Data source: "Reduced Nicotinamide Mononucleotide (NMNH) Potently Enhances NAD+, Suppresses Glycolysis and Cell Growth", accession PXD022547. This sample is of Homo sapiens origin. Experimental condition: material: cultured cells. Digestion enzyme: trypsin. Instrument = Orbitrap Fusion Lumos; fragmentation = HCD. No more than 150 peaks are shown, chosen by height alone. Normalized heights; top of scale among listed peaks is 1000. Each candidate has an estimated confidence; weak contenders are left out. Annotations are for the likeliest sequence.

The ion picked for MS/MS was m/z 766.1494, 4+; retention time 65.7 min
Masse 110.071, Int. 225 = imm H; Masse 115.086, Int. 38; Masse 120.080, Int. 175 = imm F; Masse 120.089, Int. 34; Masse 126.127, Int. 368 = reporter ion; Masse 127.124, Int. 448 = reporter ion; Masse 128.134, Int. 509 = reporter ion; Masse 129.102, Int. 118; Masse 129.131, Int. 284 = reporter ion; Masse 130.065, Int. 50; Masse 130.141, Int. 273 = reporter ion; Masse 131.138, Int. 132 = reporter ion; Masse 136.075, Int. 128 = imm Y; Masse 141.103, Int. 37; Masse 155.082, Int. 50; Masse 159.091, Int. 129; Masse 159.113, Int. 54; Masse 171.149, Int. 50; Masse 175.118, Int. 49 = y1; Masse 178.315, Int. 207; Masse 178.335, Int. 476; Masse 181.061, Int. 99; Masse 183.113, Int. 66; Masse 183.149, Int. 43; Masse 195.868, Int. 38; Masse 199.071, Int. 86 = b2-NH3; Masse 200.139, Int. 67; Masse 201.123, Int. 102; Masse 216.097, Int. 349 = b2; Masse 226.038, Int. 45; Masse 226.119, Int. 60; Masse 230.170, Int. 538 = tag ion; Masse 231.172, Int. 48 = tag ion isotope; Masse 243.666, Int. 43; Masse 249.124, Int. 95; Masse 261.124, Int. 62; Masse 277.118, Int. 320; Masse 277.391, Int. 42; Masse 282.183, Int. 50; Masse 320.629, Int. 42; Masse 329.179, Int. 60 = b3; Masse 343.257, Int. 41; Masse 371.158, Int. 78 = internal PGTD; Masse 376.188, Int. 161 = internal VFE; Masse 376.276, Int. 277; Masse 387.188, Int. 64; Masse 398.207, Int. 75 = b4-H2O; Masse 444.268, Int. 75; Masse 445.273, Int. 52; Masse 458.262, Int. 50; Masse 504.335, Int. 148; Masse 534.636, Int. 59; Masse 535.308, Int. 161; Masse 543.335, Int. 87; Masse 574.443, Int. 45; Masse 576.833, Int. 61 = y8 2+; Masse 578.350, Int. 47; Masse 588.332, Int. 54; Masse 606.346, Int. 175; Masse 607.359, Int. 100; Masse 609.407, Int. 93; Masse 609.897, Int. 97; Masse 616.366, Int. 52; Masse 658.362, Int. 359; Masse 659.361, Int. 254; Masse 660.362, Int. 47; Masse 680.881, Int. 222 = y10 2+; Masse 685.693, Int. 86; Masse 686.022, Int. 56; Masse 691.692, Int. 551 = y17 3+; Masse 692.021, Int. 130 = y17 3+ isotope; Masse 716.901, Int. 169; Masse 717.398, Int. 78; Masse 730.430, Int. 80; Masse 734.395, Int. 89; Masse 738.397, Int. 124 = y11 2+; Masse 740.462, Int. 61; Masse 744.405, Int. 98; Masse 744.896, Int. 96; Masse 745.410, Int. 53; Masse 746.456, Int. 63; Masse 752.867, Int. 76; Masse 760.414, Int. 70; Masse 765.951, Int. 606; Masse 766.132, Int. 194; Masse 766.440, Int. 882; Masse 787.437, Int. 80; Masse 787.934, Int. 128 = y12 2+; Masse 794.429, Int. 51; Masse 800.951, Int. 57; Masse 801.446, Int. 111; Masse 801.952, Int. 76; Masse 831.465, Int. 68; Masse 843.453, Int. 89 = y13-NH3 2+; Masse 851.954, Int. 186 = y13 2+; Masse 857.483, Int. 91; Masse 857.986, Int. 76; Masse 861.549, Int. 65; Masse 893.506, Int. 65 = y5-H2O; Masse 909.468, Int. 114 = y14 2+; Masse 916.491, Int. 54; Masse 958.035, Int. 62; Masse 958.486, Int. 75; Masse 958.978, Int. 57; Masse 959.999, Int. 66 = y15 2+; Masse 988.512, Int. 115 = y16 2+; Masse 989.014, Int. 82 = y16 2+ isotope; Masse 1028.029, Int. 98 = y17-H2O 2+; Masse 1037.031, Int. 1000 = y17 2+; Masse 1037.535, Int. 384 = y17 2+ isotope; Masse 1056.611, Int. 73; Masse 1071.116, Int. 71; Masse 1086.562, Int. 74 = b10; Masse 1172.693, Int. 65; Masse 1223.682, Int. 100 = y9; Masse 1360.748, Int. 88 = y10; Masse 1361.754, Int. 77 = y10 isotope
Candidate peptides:
- SQLSVFEVVPGTDQVDHAAAVK(tmt)EYSR [very high, 99%]
PTMs: a TMT 6/10/11-plex tag on K22
Calculated monoisotopic mass: 3060.5719 Da
Error: -1.1 ppm
Explained intensity: 47%
Bonds covered: 13 of 25
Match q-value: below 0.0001
Source protein: Germinal-center associated nuclear protein (MCM3AP, O60318)
Residues: 653-678